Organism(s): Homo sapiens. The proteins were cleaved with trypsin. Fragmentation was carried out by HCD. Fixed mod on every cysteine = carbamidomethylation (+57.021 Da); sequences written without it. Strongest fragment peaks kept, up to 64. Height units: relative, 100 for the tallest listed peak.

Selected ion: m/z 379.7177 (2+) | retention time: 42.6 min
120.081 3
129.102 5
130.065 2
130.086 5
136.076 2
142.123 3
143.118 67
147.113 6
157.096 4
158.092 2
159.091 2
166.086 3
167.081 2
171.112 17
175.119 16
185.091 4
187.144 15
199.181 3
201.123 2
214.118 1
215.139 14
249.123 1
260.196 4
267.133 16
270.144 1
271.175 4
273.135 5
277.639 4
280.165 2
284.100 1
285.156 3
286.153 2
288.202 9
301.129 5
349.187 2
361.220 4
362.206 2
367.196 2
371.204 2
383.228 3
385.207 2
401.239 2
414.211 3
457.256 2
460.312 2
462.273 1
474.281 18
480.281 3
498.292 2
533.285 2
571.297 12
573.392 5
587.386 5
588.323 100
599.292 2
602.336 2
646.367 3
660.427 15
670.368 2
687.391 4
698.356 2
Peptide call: AVNWLR
Confidence: 0.98
Modifications: none | Chemical formula: C35H55N11O8 | Monoisotopic mass: 757.4235 Da | Precursor error: -3.5 ppm | Bond coverage: 5 of 5 | Protein match: Arylsulfatase K (ARSK, Q6UWY0) | Position in protein: 183-188 | Protein's organism: Homo sapiens | Precursor neutral mass: 757.421 Da | Residues whose order the peaks leave open: none
Annotated peaks: 175.12 (y1 +R); 288.20 (y2 +L); 474.28 (y3 +W); 588.32 (y4 +N); 687.39 (y5 +V); 171.11 (b2 +AV); 285.16 (b3 +N); 158.09 (y1-NH3); 271.18 (y2-NH3); 457.26 (y3-NH3); 571.30 (y4-NH3); 286.15 (y4-NH3 2+); 670.37 (y5-NH3); 143.12 (a2); 371.20 (p-NH3 2+); 214.12 (int. VN); 273.14 (int. NW-CO); 301.13 (int. NW); 414.21 (int. NWL); 159.09 (immonium W)